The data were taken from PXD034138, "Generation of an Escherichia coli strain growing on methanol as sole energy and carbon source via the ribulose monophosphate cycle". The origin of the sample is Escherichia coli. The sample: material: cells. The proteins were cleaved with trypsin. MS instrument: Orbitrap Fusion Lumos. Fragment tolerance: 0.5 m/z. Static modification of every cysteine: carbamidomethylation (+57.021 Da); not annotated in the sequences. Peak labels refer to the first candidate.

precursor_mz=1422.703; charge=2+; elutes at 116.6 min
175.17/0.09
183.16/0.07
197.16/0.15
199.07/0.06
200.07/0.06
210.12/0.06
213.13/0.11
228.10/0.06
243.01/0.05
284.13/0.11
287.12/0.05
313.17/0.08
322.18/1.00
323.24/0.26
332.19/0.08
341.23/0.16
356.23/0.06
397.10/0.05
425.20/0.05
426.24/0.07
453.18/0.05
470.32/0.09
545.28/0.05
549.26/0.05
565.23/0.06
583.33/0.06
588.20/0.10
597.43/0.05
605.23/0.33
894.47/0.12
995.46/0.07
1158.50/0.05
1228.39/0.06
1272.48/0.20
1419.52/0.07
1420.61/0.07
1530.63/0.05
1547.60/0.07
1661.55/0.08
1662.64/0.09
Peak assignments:
| m/z | ion |
|---|---|
| 175.17 | y1 |
| 200.07 | a2 |
| 210.12 | b2-H2O |
| 228.10 | b2 |
| 313.17 | a3 |
| 322.18 | y2 |
| 341.23 | b3 |
| 426.24 | a4 |
| 565.23 | b5-H2O |
| 583.33 | b5 |
| 588.20 | y5-NH3 |
| 605.23 | y5 |
| 894.47 | y8 |
| 995.46 | y9 |
| 1158.50 | y10 |
| 1272.48 | y12 |
| 1419.52 | y13 |
| 1420.61 | y13 13C |
| 1530.63 | y14-NH3 |
| 1547.60 | y14 |
| 1661.55 | y15 |
| 1662.64 | y15 13C |
Matches:
1. KVLIEATSNQVNQFGGYTGMTPADFR - firm, 99%
Mods: none
Elemental formula: C125H194N34O40S
Explained intensity: 67%
Bond coverage: 13 of 25
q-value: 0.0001
Taxon: Escherichia coli
Residues the ladder does not order: K1-V2, I4-E5, A6-V11, G19-T21, P22-D24